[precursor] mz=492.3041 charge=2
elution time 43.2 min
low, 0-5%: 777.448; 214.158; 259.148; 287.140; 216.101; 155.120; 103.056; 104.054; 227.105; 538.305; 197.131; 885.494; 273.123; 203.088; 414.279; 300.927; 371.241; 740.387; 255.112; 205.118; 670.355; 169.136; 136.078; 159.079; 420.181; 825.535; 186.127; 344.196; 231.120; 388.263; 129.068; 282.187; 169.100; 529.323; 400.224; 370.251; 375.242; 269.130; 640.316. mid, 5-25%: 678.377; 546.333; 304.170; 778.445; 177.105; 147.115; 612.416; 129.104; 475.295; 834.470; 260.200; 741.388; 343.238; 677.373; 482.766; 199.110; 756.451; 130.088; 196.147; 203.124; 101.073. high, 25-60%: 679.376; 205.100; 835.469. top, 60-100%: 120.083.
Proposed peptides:
* GTNVPAILAK (highly likely)
Modified residues: none | Molecular formula: C44H78N12O13 | Monoisotopic mass: 982.5811 Da | Error: +12.7 ppm | Bonds covered: 4 of 9 | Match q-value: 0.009 | Protein's organism: Carnobacterium divergens | Precursor neutral mass: 982.594 Da
Interpreted peaks:
147.115,y1
612.416,y6
825.535,y8
159.079,b2
273.123,b3
129.104,y1-18
130.088,y1-17
255.112,b3-18
Another precursor seems to contribute: FGVMASQLK, 2+, precursor 490.77. Ions: b2 205.100, y2 260.200, b3 304.170, y3 388.263, y4 475.295, y5 546.333, y6 677.373

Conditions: Experimental condition: material: bacterial cells; medium: meat simulation medium; time: exponential growth phase. Protein cleavage by trypsin. Instrument: Q Exactive HF-X (fragmentation by HCD).